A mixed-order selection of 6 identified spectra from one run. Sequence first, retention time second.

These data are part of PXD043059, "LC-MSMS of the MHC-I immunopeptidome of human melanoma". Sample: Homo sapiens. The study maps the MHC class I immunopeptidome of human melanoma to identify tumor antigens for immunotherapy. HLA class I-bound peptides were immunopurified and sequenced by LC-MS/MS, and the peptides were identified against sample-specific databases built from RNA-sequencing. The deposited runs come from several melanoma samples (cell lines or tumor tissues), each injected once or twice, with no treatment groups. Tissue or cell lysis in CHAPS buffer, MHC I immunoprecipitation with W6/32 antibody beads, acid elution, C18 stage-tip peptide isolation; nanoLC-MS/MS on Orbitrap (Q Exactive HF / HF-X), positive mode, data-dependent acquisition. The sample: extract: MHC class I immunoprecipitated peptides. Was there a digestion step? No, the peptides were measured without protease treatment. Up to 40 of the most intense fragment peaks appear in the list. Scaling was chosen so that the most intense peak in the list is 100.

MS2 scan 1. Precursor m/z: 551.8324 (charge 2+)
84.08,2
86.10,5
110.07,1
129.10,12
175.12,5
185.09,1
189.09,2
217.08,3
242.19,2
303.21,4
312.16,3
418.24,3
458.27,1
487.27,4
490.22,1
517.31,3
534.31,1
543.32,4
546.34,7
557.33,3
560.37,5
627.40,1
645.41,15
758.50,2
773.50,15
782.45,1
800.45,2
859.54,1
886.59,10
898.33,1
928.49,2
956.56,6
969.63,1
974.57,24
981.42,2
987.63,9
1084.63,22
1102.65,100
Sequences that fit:
1. DTLKVKDRK | 0.99
Matched peaks: y_6 773.50 | y_5 645.41 | y_1-H2O 129.10 | y_7 886.59 | y_8 987.63 | y_4 546.34 | b_8 956.56 | immonium L/I 86.10 | y_2 303.21 | p-NH3++ 543.32 | b_2 217.08 | y_3 418.24 | b_3-H2O 312.16 | b_5 557.33 | immonium K-NH3 84.08 | b_7 800.45 | a_2 189.09 | y_8-H2O 969.63 | y_5-H2O 627.40 | b_7-H2O 782.45
RT (min): 14.2

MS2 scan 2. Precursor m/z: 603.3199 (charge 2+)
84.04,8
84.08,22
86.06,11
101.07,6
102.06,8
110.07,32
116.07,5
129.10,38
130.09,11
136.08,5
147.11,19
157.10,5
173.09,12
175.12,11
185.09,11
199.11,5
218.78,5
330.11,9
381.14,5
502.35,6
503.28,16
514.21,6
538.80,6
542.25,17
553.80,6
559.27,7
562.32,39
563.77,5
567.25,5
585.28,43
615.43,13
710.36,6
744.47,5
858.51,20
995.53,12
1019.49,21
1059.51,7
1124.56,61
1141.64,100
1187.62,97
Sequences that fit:
1. EAM(ox)NEIRAKK | 0.99
Matched peaks: y_1-H2O 129.10 | immonium K-NH3 84.08 | y_7 858.51 | y_1 147.11 | y_8++ 503.28 | y_5 615.43 | a_2 173.09 | b_9-CH4SO 995.53 | y_1-NH3 130.09 | b_3-H2O 330.11 | immonium E-H2O 84.04 | a_1 102.06 | b_9 1059.51 | y_4 502.35 | y_9++ 538.80 | y_6 744.47
RT (min): 14.1

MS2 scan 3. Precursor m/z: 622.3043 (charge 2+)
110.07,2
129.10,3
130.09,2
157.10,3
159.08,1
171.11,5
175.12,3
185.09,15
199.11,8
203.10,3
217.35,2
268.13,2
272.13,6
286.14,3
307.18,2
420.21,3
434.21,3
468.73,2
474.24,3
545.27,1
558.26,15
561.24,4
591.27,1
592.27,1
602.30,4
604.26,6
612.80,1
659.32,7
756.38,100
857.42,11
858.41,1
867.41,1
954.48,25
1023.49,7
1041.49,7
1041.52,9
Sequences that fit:
1. TTSPTPGGAGGGQR | 0.99
Matched peaks: y_9 756.38 | y_11 954.48 | b_2-H2O 185.09 | y_10 857.42 | y_12 1041.52 | int PT 199.11 | y_8 659.32 | y_12-H2O 1023.49 | b_3-H2O 272.13 | int PT-CO 171.11 | y_7 602.30 | int TSP 286.14 | b_2 203.10 | y_5 474.24 | y_10-H2O++ 420.21 | y_1 175.12 | int TSP-H2O 268.13 | y_11-H2O++ 468.73 | y_6 545.27
RT (min): 20.0

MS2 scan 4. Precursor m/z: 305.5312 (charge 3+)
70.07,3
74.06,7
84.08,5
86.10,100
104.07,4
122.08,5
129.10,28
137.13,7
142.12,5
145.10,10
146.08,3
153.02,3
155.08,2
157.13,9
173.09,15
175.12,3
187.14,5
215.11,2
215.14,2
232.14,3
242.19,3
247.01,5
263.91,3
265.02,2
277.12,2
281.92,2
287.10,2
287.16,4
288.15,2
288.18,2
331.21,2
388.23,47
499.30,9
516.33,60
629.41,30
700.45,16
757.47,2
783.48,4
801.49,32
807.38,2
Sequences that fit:
1. ITAIKGVGR | 0.99
Matched peaks: immonium L/I 86.10 | y_5 516.33 | y_4 388.23 | y_8 801.49 | y_6 629.41 | y_7 700.45 | int TA 173.09 | int TA-CO 145.10 | y_5-NH3 499.30 | immonium T 74.06 | a_2 187.14 | immonium K-NH3 84.08 | y_8-H2O 783.48 | int IK 242.19 | y_2 232.14 | y_1 175.12 | y_3 331.21 | b_2 215.14 | int TA-H2O 155.08 | y_2-NH3 215.11
RT (min): 33.4

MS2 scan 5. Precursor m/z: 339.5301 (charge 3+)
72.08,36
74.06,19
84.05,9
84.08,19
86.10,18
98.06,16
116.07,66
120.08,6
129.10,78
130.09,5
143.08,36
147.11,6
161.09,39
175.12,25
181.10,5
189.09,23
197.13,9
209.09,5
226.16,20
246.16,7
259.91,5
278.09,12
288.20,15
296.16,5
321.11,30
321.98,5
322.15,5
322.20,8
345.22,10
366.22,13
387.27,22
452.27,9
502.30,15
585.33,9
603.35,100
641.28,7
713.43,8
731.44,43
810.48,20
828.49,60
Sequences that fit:
1. STPKTDVLR | 0.99
Matched peaks: y_5 603.35 | y_7 828.49 | y_6 731.44 | a_2 161.09 | immonium V 72.08 | y_1 175.12 | b_2 189.09 | y_3 387.27 | int PK 226.16 | y_7-H2O 810.48 | immonium T 74.06 | immonium K-NH3 84.08 | immonium L/I 86.10 | y_2 288.20 | y_4 502.30 | y_6++ 366.22 | y_5-H2O 585.33 | y_6-H2O 713.43
RT (min): 29.2

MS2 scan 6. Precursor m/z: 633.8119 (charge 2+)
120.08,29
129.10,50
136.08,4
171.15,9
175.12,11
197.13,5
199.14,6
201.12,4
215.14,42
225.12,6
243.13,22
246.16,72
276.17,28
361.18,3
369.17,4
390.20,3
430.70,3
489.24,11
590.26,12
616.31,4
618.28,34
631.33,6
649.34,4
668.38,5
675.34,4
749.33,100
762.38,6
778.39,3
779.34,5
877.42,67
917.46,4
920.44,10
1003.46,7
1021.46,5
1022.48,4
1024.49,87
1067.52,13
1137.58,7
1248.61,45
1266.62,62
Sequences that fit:
1. EIFKMEQDAR | 0.99
Matched peaks: y_6 749.33 | y_8 1024.49 | y_2 246.16 | y_7 877.42 | p 1266.62 | a_2 215.14 | y_5 618.28 | immonium F 120.08 | int FK 276.17 | b_2 243.13 | y_1 175.12 | y_4 489.24 | y_9 1137.58 | b_8-H2O 1003.46 | b_5-H2O 631.33 | b_2-H2O 225.12 | b_8 1021.46 | b_5 649.34 | y_3 361.18 | b_3 390.20 | y_7-NH3++ 430.70 | b_6 778.39
Probably mixed in: VVFGTSGSEVQR (2+), giving b_2 199.14 | y_6 675.34 | y_7 762.38 | y_9 920.44 | y_10 1067.52
RT (min): 45.4